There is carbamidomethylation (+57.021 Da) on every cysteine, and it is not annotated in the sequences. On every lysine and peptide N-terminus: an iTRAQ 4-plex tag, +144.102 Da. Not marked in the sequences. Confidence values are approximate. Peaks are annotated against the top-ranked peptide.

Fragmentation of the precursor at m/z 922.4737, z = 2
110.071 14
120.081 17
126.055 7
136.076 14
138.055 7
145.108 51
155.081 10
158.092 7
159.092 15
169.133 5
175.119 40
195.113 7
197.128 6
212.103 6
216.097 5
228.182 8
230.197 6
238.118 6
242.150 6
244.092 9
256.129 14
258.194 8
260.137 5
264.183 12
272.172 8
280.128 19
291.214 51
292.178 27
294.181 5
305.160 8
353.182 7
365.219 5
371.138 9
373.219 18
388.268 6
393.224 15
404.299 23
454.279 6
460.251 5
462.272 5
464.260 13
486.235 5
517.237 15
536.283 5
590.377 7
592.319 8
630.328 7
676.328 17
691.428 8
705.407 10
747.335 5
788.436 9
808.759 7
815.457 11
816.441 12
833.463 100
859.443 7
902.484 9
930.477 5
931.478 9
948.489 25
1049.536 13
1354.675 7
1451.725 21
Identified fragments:
y1	291.214
whole tag	145.108
y2	404.299
b2	373.219
b5	676.328
immonium F	120.081
immonium W	159.092
y5-H2O	788.436
b1	258.194
y4	691.428
y3	590.377
a1	230.197
b3	460.251
Candidates, best first:
- LDSTDTNFDTWIK (prob. 0.90)
Formula: C77[13C]6H126N18[15N]2O27 | Precursor error: +4.6 ppm | Cleavages seen: 8 of 12 | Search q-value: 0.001 | Species: Mus musculus | Precursor neutral mass: 1842.933 Da

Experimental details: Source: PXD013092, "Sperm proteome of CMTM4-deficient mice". Sample: Mus musculus. The sample: material: sperm; itraq mix: Cmtm4 knockout and wild type. Enzyme used for proteolysis: trypsin. Mass spectrometer used: Q Exactive.